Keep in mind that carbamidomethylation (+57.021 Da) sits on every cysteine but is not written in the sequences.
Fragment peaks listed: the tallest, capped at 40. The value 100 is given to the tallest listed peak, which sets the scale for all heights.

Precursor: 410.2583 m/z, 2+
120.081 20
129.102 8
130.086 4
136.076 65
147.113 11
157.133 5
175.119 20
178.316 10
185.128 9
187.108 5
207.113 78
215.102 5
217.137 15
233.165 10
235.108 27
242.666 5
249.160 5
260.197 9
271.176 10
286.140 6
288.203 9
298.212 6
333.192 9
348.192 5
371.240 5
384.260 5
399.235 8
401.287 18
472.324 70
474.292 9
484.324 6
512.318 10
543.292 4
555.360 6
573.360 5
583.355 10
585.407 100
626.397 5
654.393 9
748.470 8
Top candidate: AYLALIR
Reliability: 0.90
Lower-ranked matches: AYIALIR, 0.05
PTMs: none; Formula: C39H66N10O9; Calculated monoisotopic mass: 818.5014 Da; Backbone bonds with an ion: 6 of 6; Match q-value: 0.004; Cleavage: one end was not made by the enzyme; Order not shown by the fragments: none
Annotation for the first candidate: 136.076 imm. Y | 157.133 int(LA-CO) | 175.119 y1+ | 185.128 int(LA) | 207.113 a2+ | 235.108 b2+ | 271.176 y2-NH3+ | 288.203 y2+ | 298.212 int(LAL) | 348.192 b3+ | 384.260 y3-NH3+ | 401.287 y3+ | 472.324 y4+ | 585.407 y5+ | 748.470 y6+

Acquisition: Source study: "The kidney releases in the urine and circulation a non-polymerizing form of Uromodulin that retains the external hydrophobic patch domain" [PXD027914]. Conditions of this sample: organism: Homo sapiens; method: Orbitrap Fusion Lumos, trypsin digest, EThcD. Cleaved with trypsin. Fragmentation technique: HCD.